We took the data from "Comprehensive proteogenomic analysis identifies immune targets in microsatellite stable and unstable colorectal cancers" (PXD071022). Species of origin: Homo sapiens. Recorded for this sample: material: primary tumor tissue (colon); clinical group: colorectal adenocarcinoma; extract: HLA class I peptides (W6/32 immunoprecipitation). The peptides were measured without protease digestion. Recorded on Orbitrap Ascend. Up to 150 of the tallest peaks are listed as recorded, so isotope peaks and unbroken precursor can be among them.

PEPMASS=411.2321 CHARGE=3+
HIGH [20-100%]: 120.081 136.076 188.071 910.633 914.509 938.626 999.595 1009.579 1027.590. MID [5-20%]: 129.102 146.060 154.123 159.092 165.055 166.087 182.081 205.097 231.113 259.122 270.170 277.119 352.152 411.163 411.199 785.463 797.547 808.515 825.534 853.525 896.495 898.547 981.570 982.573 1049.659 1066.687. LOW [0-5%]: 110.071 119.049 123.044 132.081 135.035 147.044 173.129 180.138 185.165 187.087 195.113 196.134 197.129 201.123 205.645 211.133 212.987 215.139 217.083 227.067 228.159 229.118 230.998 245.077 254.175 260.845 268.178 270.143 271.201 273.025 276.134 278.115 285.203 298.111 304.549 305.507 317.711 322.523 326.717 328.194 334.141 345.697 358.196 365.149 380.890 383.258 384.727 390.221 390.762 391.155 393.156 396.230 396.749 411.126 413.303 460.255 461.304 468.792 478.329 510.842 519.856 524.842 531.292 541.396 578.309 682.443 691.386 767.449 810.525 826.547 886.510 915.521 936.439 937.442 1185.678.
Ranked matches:
1. RKKKEDELW, probability 99%
Modified residues: none; Cleavages seen: 6 of 8; Order not fixed by the main ion series: R1-K2, E5-D6
Fragment assignments: imm(W) = 159.09, y1-H2O = 187.09, y1 = 205.10, b2-NH3 = 268.18, b4 2+ = 271.20, b2 = 285.20, b5-H2O 2+ = 326.72, b6-NH3 2+ = 384.73, b3 = 413.30, b4 = 541.40, b6-H2O = 767.45, b6 = 785.46, a7 = 886.51, b7-H2O = 896.50, b7 = 914.51, a8 = 999.60, b8-H2O = 1009.58, b8 = 1027.59